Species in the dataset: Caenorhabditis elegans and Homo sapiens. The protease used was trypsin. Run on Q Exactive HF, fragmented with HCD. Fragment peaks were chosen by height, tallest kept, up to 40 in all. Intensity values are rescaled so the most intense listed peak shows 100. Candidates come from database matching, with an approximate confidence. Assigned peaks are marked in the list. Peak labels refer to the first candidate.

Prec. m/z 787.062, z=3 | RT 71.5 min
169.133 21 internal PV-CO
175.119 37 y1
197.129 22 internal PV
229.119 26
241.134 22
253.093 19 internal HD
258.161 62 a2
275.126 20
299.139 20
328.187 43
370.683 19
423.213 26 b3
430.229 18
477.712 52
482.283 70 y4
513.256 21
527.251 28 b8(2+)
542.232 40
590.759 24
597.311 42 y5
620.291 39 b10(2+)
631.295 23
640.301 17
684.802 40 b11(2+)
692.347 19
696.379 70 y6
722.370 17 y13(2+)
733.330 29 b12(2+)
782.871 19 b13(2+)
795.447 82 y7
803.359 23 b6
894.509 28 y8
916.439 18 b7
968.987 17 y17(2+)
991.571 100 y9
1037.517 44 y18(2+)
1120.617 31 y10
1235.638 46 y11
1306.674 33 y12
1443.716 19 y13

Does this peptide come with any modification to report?
No, none.

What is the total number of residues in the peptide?
20 residues in total.

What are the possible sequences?
WVHDQHLHADEPVVVDAVHR [very high, 99%]

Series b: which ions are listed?
b3, b6, b7, b8, b10, b11, b12 and b13.